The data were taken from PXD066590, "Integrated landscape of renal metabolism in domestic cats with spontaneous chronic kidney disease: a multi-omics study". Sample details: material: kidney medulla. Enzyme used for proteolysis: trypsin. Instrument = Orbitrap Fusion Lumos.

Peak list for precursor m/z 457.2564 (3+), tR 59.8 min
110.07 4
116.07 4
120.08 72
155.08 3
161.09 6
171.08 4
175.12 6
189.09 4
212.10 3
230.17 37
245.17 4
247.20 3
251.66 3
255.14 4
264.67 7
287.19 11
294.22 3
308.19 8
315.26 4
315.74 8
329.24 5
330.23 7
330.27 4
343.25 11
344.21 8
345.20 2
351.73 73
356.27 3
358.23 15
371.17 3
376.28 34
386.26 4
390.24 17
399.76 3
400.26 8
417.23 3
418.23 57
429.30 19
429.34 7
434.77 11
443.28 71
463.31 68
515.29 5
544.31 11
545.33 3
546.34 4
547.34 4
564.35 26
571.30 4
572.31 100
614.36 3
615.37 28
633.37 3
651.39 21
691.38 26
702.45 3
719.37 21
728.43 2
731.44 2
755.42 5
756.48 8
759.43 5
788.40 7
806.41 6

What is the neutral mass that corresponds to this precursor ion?
Subtract 1.00728 from the m/z and multiply the result by 3: 1368.747 Da.

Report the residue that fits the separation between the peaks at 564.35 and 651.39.
It works out to 87.04, which fits serine (S) (residue mass 87.03).

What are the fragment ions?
{"y1": 376.28, "y2": 463.31, "y3": 564.35, "y4": 651.39, "b1": 287.19, "b2": 418.23, "b3": 515.29, "b4": 572.31, "b5": 719.37, "b6": 806.41, "y3-H2O": 546.34, "y4-H2O": 633.37, "b6-H2O": 788.40, "a2": 390.24, "a4": 544.31, "a5": 691.38, "internal PG": 155.08, "internal ST-CO": 161.09, "internal ST-H2O": 171.08, "internal ST": 189.09, "imm. F": 120.08, "whole tag": 230.17}

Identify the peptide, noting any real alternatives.
(tmt)-GMPGFSTSK(tmt)
Match probability: 0.99

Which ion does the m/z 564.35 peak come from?
That's y3 at m/z 564.35, in other words the last 3 residues (TSK), charge 1+.

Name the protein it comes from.
Isovaleryl-CoA dehydrogenase, mitochondrial (IVD, A0ABI7Y7Z3), residues 236 to 244.

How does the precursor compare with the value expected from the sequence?
Using the theoretical m/z of 457.2565, one obtains an error of -0.3 ppm.